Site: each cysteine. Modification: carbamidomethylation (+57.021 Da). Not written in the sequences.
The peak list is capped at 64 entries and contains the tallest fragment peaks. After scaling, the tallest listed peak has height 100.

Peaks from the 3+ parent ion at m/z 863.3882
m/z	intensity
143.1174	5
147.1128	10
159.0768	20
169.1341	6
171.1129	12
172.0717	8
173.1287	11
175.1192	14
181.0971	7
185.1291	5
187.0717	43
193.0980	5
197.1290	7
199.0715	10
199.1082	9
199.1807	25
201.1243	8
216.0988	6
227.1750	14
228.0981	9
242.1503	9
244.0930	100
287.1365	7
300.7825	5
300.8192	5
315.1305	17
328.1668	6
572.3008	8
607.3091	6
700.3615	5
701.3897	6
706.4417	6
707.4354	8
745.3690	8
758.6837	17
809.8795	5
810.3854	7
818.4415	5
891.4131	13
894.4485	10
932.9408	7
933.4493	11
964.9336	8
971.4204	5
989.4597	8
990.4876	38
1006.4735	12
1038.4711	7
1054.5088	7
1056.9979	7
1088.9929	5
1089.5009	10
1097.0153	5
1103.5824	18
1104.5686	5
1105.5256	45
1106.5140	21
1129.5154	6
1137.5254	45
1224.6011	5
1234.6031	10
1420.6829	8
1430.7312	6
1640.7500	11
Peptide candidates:
* DAGAPTFM[Oxidation]YEFEYRPSFVSAMR, firm
Elemental formula: C117H166N28O35S2
Precursor error: -3.2 ppm
Backbone bonds with an ion: 12 of 21
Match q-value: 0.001
Measured neutral mass: 2587.143 Da
Order taken from the database: D1-A2, F11-E12, Y13-R14, P15-M21
Peak identities:
* 159.08 = a(2)
* 175.12 = y(1)
* 187.07 = b(2)
* 216.10 = a(3)
* 244.09 = b(3)
* 287.14 = a(4)
* 315.13 = b(4)
* 607.31 = y(10)++
* 745.37 = y(12)++
* 809.88 = y(13)++
* 810.39 = y(13)++ isotope
* 891.41 = y(14)++
* 894.45 = y(8)
* 932.94 = y(15)-CH4SO++
* 933.45 = y(15)-CH4SO++ isotope
* 964.93 = y(15)++
* 1006.47 = y(16)-CH4SO++
* 1038.47 = y(16)++
* 1057.00 = y(17)-CH4SO++
* 1088.99 = y(17)++
* 1089.50 = y(17)++ isotope
* 1105.53 = y(18)-CH4SO++
* 1137.53 = y(18)++

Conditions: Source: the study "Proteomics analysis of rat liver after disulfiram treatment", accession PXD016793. Source organism: Rattus norvegicus. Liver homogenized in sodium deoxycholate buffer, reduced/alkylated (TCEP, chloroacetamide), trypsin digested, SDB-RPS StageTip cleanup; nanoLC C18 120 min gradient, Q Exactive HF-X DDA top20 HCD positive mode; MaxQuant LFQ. Conditions of this sample: strain: Sprague-Dawley; material: liver; treatment: disulfiram; dose: 100 mg/kg body weight; medium: standard diet; time: 12 weeks. Protease for the digest: trypsin. The data were collected using HCD fragmentation.